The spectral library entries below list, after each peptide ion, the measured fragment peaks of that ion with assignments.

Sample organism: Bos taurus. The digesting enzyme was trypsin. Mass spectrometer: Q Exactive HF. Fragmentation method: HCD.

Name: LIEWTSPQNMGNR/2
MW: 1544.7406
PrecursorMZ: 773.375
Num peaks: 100
110.07 241
120.08 45
129.10 134
130.06 69
130.08 48
136.07 89
147.11 152
155.08 49
157.06 65
159.09 200 immonium W
169.13 35
171.07 80
171.11 35
175.09 52
175.12 150 y1
183.15 48
191.08 54
197.13 59
199.11 44
199.18 740 a2
201.12 59
203.08 36
211.12 40
215.14 64 internal-IE-CO
219.08 128
226.12 40 internal-PQ
227.10 71
227.18 485 b2
227.48 93
227.51 39
228.14 43
243.13 94 internal-IE
256.16 51
260.11 129
260.14 37 internal-WT-CO
260.20 36
262.14 83
268.16 56
270.12 81
278.15 155
279.15 69
288.14 146 internal-WT
298.11 81
316.12 97
322.18 38
331.17 91
346.18 115 y3
356.22 216 b3
357.15 37
359.17 94
382.14 258
391.23 70
399.16 80
408.69 123 y7++
417.21 42
438.23 42
452.20 59 y8++
458.23 36
477.22 72 y4
495.22 92
496.22 136
542.29 56 b4
554.29 43
555.29 87
561.34 315
574.23 36 y5-NH3
591.27 133 y5
656.30 36
685.35 41
700.31 45
719.31 63 y6
755.36 85
763.88 65
799.34 93 y7-NH3
816.38 999 y7
854.43 46
886.38 73 y8-NH3
903.19 39
903.41 765 y8
918.47 80
976.50 48
986.45 40 y9-H2O
989.53 132
990.49 63
1004.46 876 y9
1013.48 42
1077.49 35
1088.59 129
1169.56 72
1170.56 127
1172.51 63 y10-H2O
1173.50 63 y10-NH3
1181.60 95
1187.64 60
1190.54 482 y10
1213.55 37
1275.57 37
1301.55 91 y11-H2O
1319.58 477 y11
1398.66 42
Match probability: 99%

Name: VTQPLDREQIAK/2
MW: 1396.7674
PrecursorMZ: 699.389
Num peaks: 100
110.07 75
129.10 173 y1-H2O
130.09 75 y1-NH3
136.08 469
147.11 248 y1
173.09 58
173.13 117 a2
175.12 169
183.11 210 b2-H2O
185.13 69
200.14 72 y2-H2O
201.09 262
201.12 130 b2
204.08 113
215.05 110
218.15 234 y2
227.10 51
230.12 91
232.08 334
232.14 62
244.17 245
246.13 68
249.16 832
260.20 58
270.18 93
277.15 561
300.15 114
303.21 176
311.17 164 b3-H2O
314.17 67
331.19 137
348.19 192
357.21 59
387.19 67
413.23 62
418.24 188
425.25 62
430.27 50
441.20 176
442.28 195
449.24 58
474.29 53
477.23 121
519.28 59
526.29 59
535.30 241 y9++
554.28 48
561.26 169
571.30 62 y5-NH3
572.27 94
590.30 193
590.82 223 b10++
617.80 95
649.85 105 y11++
681.41 48
682.35 121
691.32 74
693.26 49
694.27 55
701.46 113
739.38 84 internal-PLDREQ
744.44 97 y6
750.31 215
751.32 217
821.36 509
822.36 607
850.40 66
852.45 66
859.47 55 y7
902.42 75
903.42 89
920.42 269
921.42 489
923.49 127
937.41 49
938.42 91
941.51 82
956.52 59
985.43 62
992.44 92
993.42 75
1049.47 154
1050.47 268
1052.56 87 y9-NH3
1053.41 163
1054.45 87
1067.55 103 b9
1068.54 96
1069.60 999 y9
1103.50 64
1120.50 323
1121.50 850
1152.64 114 a10
1166.53 159
1180.64 174 b10
1197.68 103 y10
1223.67 55
1234.61 57
1251.65 103
1252.68 67
Match probability: 99%